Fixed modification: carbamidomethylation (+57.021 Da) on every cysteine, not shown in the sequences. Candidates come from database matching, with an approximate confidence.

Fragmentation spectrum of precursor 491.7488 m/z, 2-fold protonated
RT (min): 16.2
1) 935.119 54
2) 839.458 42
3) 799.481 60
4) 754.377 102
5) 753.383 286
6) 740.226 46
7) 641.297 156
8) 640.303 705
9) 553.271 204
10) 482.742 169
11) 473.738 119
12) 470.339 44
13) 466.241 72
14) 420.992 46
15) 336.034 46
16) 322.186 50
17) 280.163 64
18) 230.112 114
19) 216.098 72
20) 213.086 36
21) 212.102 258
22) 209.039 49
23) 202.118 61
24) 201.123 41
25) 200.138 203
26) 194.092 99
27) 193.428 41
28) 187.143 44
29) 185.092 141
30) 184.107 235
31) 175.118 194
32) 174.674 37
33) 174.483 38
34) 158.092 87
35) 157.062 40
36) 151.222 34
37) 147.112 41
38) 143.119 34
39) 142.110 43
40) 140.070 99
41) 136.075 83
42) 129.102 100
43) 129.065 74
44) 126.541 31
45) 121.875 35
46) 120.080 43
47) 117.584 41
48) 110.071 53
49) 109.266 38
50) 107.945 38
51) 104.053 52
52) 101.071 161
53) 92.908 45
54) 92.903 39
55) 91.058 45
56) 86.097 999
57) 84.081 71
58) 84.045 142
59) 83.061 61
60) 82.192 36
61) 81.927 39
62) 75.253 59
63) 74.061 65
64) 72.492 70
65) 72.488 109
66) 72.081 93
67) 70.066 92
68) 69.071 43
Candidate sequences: {"QTISSQYR": 0.99}
Mass error: -5.0 ppm | Explained intensity: 53% | Cleavages seen: 5 of 7 | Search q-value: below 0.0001 | From protein: DNA 3'-5' helicase (NITMOv2_1186, A0A0K2G9J8) | Species: Nitrospira moscoviensis | Precursor neutral mass: 981.483 Da
Annotation: 74.061 is imm(T), 84.045 is imm(Q-NH3), 86.097 is imm(L/I), 101.071 is a1, 136.075 is imm(Y), 158.092 is y1-NH3, 175.118 is y1, 201.123 is internal IS, 202.118 is a2, 212.102 is b2-H2O, 213.086 is b2-NH3, 216.098 is internal SQ, 230.112 is b2, 466.241 is y3, 482.742 is precursor-H2O++, 553.271 is y4, 640.303 is y5, 753.383 is y6

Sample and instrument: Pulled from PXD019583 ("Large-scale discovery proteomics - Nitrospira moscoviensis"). Sample from Nitrospira moscoviensis. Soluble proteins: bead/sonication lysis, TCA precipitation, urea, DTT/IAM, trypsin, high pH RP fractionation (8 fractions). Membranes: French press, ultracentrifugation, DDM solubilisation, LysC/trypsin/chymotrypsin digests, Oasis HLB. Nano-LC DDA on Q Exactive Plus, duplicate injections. The proteins underwent trypsin digestion.